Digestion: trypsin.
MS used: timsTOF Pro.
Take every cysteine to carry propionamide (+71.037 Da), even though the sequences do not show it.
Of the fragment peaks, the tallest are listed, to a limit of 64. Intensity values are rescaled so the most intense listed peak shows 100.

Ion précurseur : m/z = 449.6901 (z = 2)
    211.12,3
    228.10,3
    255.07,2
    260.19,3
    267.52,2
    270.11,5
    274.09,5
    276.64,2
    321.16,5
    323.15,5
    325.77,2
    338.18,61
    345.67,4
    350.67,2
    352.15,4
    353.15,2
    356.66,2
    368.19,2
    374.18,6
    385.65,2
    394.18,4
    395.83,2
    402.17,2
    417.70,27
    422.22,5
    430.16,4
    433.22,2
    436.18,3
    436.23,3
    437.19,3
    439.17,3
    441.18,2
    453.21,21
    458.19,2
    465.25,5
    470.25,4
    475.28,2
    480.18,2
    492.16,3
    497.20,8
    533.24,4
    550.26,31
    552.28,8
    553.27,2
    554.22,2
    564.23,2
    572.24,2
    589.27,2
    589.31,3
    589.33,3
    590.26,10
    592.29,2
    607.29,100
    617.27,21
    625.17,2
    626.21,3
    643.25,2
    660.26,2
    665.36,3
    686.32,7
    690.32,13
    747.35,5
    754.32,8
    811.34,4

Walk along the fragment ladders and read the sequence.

The precursor at m/z 449.6901, charge 2+, has a neutral mass of 897.366 Da.

The y series goes from the C-terminus, and its starting value is water plus a proton (19.018):
y2 338.18: +319.16 = a mass that would fit R + Y
y3 453.21: +115.03 = D
y4 550.26: +97.05 = P
y5 607.29: +57.03 = G
y6 754.32: +147.03 = M(+15.99)
y7 811.34: +57.02 = G
Final y -> MH+: 87.03 = S

Sequence with mass gaps: SGM(ox)GPD[319.16 Da].

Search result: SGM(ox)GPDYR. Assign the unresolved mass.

The gap of 319.16 is YR, calculated 319.164.
Peptide mass: 897.365 Da (calculated).

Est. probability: 99%
Assignments: 228.10 [b3-CH4SO+]; 270.11 [int. GPD]; 274.09 [b3-H2O+]; 321.16 [y2-NH3+]; 338.18 [y2+]; 417.70 [precursor-CH4SO++]; 436.18 [y3-NH3+]; 441.18 [precursor-NH3++]; 453.21 [y3+]; 533.24 [y4-NH3+]; 550.26 [y4+]; 589.27 [y5-H2O+]; 590.26 [y5-NH3+]; 607.29 [y5+]; 660.26 [b7-CH4SO+]; 690.32 [y6-CH4SO+]; 754.32 [y6+]; 811.34 [y7+]